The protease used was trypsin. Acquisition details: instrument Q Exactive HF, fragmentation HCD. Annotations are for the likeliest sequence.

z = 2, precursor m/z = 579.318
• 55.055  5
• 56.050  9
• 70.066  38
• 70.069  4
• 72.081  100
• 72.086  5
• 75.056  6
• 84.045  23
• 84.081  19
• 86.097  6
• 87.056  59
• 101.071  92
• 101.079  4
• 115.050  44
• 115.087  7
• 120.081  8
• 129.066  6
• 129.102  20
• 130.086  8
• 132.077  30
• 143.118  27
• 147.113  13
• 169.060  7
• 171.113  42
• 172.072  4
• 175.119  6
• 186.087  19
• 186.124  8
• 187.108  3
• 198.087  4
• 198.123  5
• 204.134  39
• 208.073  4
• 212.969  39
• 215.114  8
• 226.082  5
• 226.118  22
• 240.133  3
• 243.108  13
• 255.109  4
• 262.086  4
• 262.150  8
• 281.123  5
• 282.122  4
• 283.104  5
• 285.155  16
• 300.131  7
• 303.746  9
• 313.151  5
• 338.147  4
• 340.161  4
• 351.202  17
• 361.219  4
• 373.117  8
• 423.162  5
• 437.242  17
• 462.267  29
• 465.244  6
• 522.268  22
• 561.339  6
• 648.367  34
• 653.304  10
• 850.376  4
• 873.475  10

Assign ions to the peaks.
175.12 (y(1)), 262.15 (y(2)), 361.22 (y(3)), 462.27 (y(4)), 561.34 (y(5)), 648.37 (y(6)), 873.48 (y(8)), 437.24 (y(8)²⁺), 171.11 (b(2)), 285.16 (b(3)), 143.12 (a(2)), 313.15 (int. PQS), 340.16 (int. NPQ), 70.07 (immonium P), 72.08 (immonium V), 84.05 (immonium Q-NH3), 87.06 (immonium N), 101.07 (immonium Q)

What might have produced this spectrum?
VANPQSVTVSR, probability 99%

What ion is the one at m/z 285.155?
The peak at m/z 285.155 is b(3): the first 3 residues (VAN), charge 1+.